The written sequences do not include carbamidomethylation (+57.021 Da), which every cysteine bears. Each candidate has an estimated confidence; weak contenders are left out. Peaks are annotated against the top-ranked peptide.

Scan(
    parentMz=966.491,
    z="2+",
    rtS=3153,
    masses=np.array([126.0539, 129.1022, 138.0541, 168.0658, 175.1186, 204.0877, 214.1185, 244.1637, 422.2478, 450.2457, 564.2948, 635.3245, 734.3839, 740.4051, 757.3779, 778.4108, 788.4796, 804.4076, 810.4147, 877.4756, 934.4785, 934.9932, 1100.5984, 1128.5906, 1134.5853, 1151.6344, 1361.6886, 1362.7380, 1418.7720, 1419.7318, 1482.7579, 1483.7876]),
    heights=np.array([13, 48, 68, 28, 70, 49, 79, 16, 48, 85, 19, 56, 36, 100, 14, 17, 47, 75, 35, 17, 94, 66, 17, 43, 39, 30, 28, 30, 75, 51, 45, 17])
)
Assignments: 175.1186: y1; 214.1185: b2; 422.2478: a4; 450.2457: b4; 564.2948: b6; 635.3245: b7; 734.3839: b8; 740.4051: y8-CH4SO; 778.4108: y17-CH4SO++; 804.4076: y8; 810.4147: y17++; 934.4785: y10-CH4SO; 1100.5984: a12; 1128.5906: b12; 1482.7579: y16
First choice: VNVHGGAVSLGHPIGM(ox)SGAR (90%)
Mods: oxidation on M16
Calculated monoisotopic mass: 1930.9796 Da
Cleavages seen: 8 of 19
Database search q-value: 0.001
Observed mass: 1930.967 Da

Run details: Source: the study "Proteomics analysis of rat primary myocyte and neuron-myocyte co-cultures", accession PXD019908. The specimen is from Rattus norvegicus. Cell lysates run briefly into SDS-PAGE, in-gel reduction, alkylation and trypsin digestion; nanoLC on 50 cm C18 column with 2 h gradient, Q Exactive label-free DDA. Digestion: trypsin. Run on Q Exactive.